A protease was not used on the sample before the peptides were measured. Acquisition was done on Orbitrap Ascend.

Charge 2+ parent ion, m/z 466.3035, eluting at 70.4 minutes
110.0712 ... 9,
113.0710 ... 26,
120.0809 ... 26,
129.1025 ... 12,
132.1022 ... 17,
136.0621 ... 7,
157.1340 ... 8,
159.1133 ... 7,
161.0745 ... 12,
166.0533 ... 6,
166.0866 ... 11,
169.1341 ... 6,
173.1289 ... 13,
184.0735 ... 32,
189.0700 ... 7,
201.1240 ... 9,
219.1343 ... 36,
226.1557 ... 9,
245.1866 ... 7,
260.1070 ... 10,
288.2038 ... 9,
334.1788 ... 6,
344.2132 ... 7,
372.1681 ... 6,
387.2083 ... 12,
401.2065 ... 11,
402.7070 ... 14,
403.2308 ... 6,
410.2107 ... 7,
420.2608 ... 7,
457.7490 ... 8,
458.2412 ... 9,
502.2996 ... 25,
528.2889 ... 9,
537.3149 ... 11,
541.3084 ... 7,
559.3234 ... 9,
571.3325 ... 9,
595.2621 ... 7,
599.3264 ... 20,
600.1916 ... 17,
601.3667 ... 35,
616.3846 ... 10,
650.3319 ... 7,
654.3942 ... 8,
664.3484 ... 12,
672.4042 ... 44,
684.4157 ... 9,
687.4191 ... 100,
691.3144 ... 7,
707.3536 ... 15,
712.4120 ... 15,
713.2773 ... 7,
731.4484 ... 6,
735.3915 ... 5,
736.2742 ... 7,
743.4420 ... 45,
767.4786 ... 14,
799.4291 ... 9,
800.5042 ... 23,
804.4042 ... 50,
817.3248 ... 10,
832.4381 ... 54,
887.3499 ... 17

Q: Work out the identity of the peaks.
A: 132.1022 = y1, 226.1557 = b2, 245.1866 = y2, 344.2132 = b7(2+), 403.2308 = b4-NH3, 420.2608 = b4, 616.3846 = b6, 687.4191 = b7, 800.5042 = b8

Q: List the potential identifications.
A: KPPPPVAIL 0.98
Probable second peptide in the scan: KPGFFSHL, charge 2, m/z 466.75; its peaks: 650.3319 = y5, 664.3484 = b6, 707.3536 = y6, 804.4042 = y7